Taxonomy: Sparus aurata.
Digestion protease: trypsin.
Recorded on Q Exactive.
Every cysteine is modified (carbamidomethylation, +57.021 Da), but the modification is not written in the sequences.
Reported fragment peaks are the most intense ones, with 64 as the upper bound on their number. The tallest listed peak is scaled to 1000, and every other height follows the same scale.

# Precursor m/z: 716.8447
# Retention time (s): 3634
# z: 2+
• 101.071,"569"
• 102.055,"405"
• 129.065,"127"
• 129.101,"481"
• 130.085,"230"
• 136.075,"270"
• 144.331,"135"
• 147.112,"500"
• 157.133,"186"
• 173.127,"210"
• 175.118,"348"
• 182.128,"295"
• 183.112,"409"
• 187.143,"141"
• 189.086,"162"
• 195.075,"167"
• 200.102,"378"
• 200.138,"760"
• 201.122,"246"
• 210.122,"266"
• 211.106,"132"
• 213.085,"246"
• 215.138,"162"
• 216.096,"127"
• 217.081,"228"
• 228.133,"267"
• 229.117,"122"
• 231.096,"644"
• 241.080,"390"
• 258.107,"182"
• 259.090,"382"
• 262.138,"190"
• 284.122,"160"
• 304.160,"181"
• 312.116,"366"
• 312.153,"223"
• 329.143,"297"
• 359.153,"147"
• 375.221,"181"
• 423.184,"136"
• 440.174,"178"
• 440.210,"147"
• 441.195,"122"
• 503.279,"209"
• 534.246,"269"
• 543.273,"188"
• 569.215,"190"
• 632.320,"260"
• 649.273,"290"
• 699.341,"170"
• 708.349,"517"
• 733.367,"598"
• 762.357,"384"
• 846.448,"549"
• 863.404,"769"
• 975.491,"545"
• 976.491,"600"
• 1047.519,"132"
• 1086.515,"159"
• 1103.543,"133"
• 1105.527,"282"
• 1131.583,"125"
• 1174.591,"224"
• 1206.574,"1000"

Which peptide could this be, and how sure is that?
- EEAQELTEQLDK [firm, 99%]

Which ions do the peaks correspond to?
231.10 a2, 976.49 y8 M+1, 733.37 y6, 101.07 Imm-Q, 846.45 y7, 975.49 y8, 147.11 y1, 129.10 y1-H2O, 102.06 a1, 241.08 b2-H2O, 259.09 b2, 312.12 b3-H2O, 329.14 int(EAQ), 632.32 y5, 130.09 y1-NH3, 1174.59 y10, 503.28 y4, 569.22 b5-H2O, 262.14 y2, 543.27 y9-H2O++, 375.22 y3, 440.17 b4-H2O, 1086.52 y9-NH3, 359.15 int(TEQ), 1103.54 y9

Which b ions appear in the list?
b2.

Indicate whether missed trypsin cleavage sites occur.
No, none.

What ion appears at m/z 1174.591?
m/z 1174.591 is assigned as y10, that is, the last 10 residues (AQELTEQLDK), charge 1+.

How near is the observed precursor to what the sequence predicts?
theoretical_mz=716.8437; error=+1.3 ppm.